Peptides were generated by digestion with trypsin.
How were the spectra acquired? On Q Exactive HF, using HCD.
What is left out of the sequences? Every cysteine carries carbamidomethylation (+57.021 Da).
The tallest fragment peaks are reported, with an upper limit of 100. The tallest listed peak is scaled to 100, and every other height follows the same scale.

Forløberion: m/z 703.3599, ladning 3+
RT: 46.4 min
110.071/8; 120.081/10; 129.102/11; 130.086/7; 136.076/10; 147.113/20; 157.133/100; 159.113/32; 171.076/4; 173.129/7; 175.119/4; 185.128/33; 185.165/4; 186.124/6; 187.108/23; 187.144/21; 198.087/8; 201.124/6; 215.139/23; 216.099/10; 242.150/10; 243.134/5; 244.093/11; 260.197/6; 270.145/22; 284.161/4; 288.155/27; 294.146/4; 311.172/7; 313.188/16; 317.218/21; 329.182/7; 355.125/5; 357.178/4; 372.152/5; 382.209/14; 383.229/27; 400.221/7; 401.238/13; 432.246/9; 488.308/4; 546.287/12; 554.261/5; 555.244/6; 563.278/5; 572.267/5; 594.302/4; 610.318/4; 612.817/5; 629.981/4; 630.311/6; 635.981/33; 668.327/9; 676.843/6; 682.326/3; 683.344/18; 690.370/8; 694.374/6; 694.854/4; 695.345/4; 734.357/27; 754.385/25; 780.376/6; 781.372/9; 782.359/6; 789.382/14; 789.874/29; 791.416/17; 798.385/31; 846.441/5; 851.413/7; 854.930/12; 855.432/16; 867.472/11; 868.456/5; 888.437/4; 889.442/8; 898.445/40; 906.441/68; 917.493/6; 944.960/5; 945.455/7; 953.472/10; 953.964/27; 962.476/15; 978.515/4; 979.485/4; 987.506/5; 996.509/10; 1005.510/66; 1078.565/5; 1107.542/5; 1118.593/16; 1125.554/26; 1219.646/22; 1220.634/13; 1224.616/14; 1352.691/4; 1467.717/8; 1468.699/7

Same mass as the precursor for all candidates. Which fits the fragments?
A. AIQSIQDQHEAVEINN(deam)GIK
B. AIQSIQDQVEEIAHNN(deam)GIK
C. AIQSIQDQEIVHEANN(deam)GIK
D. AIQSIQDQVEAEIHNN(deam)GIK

B
Counting the matched b and y ions gives 19 for A, 25 for B, 19 for C and 23 for D.

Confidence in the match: 99%
Labelled peaks: imm H (110.07), y1-18 (129.10), y1-17 (130.09), y1 (147.11), a2 (157.13), y3^2+ (159.11), internal SI-28 (173.13), b2 (185.13), internal QS-18 (198.09), internal SI (201.12), internal EI-28 (215.14), internal QS (216.10), internal IQ (242.15), internal EI (243.13), internal QD (244.09), y2 (260.20), internal IQS-18 (311.17), b3 (313.19), y3 (317.22), internal IQS (329.18), internal IQD (357.18), internal QDQ (372.15), b4-18 (382.21), b4 (400.22), y4 (432.25), y5 (546.29), y10^2+ (563.28), y11^2+ (612.82), y12-17^2+ (668.33), y12^2+ (676.84), y6 (683.34), y13^2+ (734.36), y7 (754.39), y14-18^2+ (789.38), y14-17^2+ (789.87), y14^2+ (798.39), y15^2+ (854.93), y15^2+ isotope (855.43), y8 (867.47), y16-18^2+ (889.44), y16^2+ (898.45), y17-18^2+ (953.47), y17-17^2+ (953.96), y17^2+ (962.48), y9-17 (979.49), y9 (996.51), y10-18 (1107.54), y10 (1125.55), y11 (1224.62), y12 (1352.69), y13 (1467.72)